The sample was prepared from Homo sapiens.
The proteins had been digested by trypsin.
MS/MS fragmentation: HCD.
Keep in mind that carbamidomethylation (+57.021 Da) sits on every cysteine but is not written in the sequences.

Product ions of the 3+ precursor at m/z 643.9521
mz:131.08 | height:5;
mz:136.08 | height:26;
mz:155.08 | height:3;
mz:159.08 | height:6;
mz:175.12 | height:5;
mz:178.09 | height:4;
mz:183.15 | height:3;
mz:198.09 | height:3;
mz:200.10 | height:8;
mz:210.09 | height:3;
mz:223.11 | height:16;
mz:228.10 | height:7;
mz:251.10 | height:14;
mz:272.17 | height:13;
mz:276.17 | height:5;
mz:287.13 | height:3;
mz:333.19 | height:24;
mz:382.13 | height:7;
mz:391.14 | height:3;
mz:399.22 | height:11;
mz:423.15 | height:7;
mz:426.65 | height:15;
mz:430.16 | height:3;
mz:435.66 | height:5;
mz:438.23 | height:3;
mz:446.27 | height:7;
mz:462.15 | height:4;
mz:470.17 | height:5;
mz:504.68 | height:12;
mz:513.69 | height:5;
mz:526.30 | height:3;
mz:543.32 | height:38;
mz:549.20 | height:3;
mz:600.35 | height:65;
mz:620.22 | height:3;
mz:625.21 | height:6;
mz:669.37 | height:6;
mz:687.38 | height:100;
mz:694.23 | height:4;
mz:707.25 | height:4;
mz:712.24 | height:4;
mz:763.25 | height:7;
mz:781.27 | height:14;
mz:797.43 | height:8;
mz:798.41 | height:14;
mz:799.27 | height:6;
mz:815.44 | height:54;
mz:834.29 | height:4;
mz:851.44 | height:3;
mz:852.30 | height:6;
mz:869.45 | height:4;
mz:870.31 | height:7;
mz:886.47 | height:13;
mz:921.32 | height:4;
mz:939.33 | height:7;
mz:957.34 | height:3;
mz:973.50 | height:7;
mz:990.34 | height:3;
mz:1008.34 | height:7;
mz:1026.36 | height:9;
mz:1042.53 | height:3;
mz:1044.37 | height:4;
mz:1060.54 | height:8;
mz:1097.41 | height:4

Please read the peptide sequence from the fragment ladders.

With a charge of 3+, the precursor at m/z 643.9521 amounts to 1928.834 Da as a neutral molecule.

y series, reading in from the C-terminus, initial value water plus a proton (19.018):
y1 175.12: +156.10 = R
y2 276.17: +101.05 = T
y3 333.19: +57.02 = G
y4 446.27: +113.08 = L/I
y5 543.32: +97.05 = P
y6 600.35: +57.03 = G
y7 687.38: +87.03 = S
y8 815.44: +128.06 = Q
y9 886.47: +71.03 = A
y10 973.50: +87.03 = S
y11 1060.54: +87.04 = S
Delta (MH+ - last y): 869.30 = residues left unassigned

b ladder from the N-terminus, baseline proton = 1.007:
b2 251.10: +250.09 = a gap that may be S + Y (this step gives no order)
b4 423.15: +172.05 = a gap that may be D + G (this step gives no order)
b6 625.21: +202.06 = a gap that may be A + M, or D + S (this step gives no order)
b7 712.24: +87.03 = S
b8 799.27: +87.03 = S
b9 870.31: +71.04 = A
b10 957.34: +87.03 = S
b11 1044.37: +87.03 = S

These singly charged ions give only part of the sequence: [gap 250.09][gap 172.05][gap 202.06]SSASSAQSGPLGTR. L is written for L/I.

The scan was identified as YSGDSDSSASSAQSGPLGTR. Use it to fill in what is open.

250.09: YS, 250.095 by calculation
172.05: GD, 172.048 by calculation
202.06: SD, 202.059 by calculation
Its calculated mass is 1928.835 Da, and the precursor gives 1928.834.

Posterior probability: 0.99
Identified fragments:
SA-CO internal: 131.08
immonium Y: 136.08
GP internal: 155.08
SA internal: 159.08
y1+: 175.12
AQ internal: 200.10
a2+: 223.11
b2+: 251.10
y5++: 272.17
y2+: 276.17
SAQ internal: 287.13
y3+: 333.19
y8-H2O++: 399.22
b4+: 423.15
y4+: 446.27
y5-NH3+: 526.30
y5+: 543.32
y6+: 600.35
b6+: 625.21
y7-H2O+: 669.37
y7+: 687.38
b7-H2O+: 694.23
b7+: 712.24
b8-H2O+: 781.27
y8-H2O+: 797.43
y8-NH3+: 798.41
b8+: 799.27
y8+: 815.44
b9-H2O+: 852.30
y9-NH3+: 869.45
b9+: 870.31
y9+: 886.47
b10-H2O+: 939.33
b10+: 957.34
y10+: 973.50
b11-H2O+: 1026.36
y11-H2O+: 1042.53
b11+: 1044.37
y11+: 1060.54
b12-H2O+: 1097.41